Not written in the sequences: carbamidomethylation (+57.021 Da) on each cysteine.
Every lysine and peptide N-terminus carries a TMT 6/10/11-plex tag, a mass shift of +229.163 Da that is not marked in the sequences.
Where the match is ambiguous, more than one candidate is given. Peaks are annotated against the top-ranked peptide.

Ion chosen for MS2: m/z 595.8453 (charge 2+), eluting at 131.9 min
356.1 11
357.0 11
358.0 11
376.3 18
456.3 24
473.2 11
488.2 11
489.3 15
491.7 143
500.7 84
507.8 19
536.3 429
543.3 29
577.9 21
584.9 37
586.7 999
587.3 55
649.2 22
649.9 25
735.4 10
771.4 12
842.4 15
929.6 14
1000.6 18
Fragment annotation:
586.7 → prec-H2O(2+)
456.3 → b2
1000.6 → b8
842.4 → b6
Suggested sequence: LLESVASAAT - 99%
Calculated monoisotopic mass: 1189.6757 Da
Precursor error: +0.3 ppm
Share of listed intensity explained: 52%
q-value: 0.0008
Protein match: Protein associated with UVRAG as autophagy enhancer (RUBCNL, Q9H714)
Protein's organism: Homo sapiens
Measured neutral mass: 1189.676 Da
Stretches of unproven order: L1-L2, E3-A6, S7-A8, A9-T10

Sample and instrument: Species sampled: Homo sapiens. Sample conditions: run type: fraction series; strain: Jurkat; material: cells; health: T-cell acute lymphoblastic leukemia cell line; time: 4 hours; tmt channels: vehicle (DMSO) x3, ALV1 1 µM, ALV2 1 µM; fraction: 1. The protein sample was treated with trypsin for digestion. Recorded with CID fragmentation (instrument: Orbitrap Fusion Lumos). Fragment m/z values are accurate only to about 0.5.